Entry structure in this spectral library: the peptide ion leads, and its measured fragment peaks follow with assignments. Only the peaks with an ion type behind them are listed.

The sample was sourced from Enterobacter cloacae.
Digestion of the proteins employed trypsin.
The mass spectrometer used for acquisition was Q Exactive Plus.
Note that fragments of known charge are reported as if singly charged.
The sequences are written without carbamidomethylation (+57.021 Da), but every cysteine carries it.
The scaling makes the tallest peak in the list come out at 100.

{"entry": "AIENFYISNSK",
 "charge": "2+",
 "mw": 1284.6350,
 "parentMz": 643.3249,
 "peaks": [[102.056,6,"imm. E"],[120.081,13,"imm. F"],[129.103,10,"y1-H2O"],[130.087,3,"y1-NH3"],[136.076,14,"imm. Y"],[147.113,6,"y1"],[157.134,100,"a2"],[183.113,2,"internal IS-H2O"],[185.129,38,"b2"],[201.124,2,"internal IS"],[202.082,2,"internal SN"],[215.139,4,"internal IE-CO"],[216.098,3,"internal EN-CO"],[216.134,2,"y2-H2O"],[226.083,6,"internal EN-H2O"],[234.124,3,"internal NF-CO"],[234.145,8,"y2"],[243.134,3,"internal IE"],[244.093,11,"internal EN"],[249.160,5,"internal YI-CO"],[262.120,4,"internal NF"],[277.155,4,"internal YI"],[283.144,3,"internal FY-CO"],[311.139,2,"internal FY"],[314.171,5,"b3"],[331.162,3,"y3-NH3"],[348.189,12,"y3"],[357.178,2,"internal IEN"],[373.151,6,"internal ENF-H2O"],[391.163,8,"internal ENF"],[411.187,2,"b4-NH3"],[418.194,5,"y4-NH3"],[421.208,2,"y7-NH3 2+"],[425.182,6,"internal NFY"],[428.214,3,"b4"],[435.221,50,"y4"],[548.306,30,"y5"],[554.224,4,"internal ENFY"],[558.258,2,"b5-NH3"],[575.284,4,"b5"],[693.358,2,"y6-H2O"],[694.346,3,"y6-NH3"],[711.368,41,"y6"],[841.409,4,"y7-NH3"],[858.436,20,"y7"],[955.453,5,"y8-NH3"],[972.479,23,"y8"],[1083.513,4,"y9-H2O"],[1084.501,9,"y9-NH3"],[1101.522,31,"y9"]]}
Est. probability: 99%

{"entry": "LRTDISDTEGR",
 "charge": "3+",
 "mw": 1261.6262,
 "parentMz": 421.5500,
 "peaks": [[88.040,5,"imm. D"],[102.056,10,"imm. E"],[112.088,7,"imm. R-NH3"],[127.087,12,"b2-NH3 2+"],[158.093,9,"y1-NH3"],[175.120,41,"y1"],[232.141,23,"y2"],[243.639,9,"b4 2+"],[253.168,5,"b2-NH3"],[280.129,6,"y5-H2O 2+"],[361.184,19,"y3"],[462.233,37,"y4"],[486.270,100,"b4"],[559.252,9,"y5-H2O"],[577.258,29,"y5"],[646.281,11,"y6-H2O"],[664.291,10,"y6"],[668.378,3,"b6-H2O"],[686.383,4,"b6"],[801.409,6,"b7"]]}
Est. probability: 99%